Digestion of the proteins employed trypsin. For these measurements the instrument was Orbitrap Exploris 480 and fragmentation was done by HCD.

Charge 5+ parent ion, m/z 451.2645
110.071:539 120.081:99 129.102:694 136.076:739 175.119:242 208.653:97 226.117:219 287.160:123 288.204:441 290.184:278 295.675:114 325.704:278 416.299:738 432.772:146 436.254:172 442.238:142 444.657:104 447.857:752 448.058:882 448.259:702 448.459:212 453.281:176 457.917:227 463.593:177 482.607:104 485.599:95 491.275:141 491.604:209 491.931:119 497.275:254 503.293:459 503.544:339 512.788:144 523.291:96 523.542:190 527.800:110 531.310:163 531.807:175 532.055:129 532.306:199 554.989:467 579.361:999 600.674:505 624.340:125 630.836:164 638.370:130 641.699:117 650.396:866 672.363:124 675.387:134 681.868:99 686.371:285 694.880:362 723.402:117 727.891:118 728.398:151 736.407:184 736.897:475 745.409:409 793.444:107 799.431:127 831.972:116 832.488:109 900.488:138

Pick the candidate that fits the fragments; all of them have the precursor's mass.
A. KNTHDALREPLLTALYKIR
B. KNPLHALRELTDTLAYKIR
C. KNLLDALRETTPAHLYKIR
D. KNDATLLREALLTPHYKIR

KNPLHALRELTDTLAYKIR, choice B. Count the b and y ions that match: 11 for A, 20 for B, 6 for C and 6 for D.

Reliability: confident, 99%
Peak annotations:
mz,ion
110.07,imm(H)
136.08,imm(Y)
175.12,y1
208.65,y3 2+
226.12,b2-NH3
287.16,b5-NH3 2+
288.20,y2
290.18,y4 2+
295.68,b5 2+
325.70,y5 2+
416.30,y3
432.77,y7 2+
436.25,b4-NH3
447.86,prec-NH3 5+
448.06,prec-NH3 5+ isotope
448.26,prec-NH3 5+ 2nd isotope
448.46,prec-NH3 5+ 3rd isotope
453.28,b4
463.59,b12 3+
497.28,b13 3+
531.31,y13 3+
531.81,y9-H2O 2+
532.31,y9-H2O 2+ isotope
554.99,y14 3+
579.36,y4
600.67,y15 3+
638.37,y16 3+
650.40,y5
686.37,b12-NH3 2+
694.88,b12 2+
736.41,b13-H2O 2+
736.90,b13-NH3 2+
745.41,b13 2+
793.44,b14-NH3 2+
831.97,y14 2+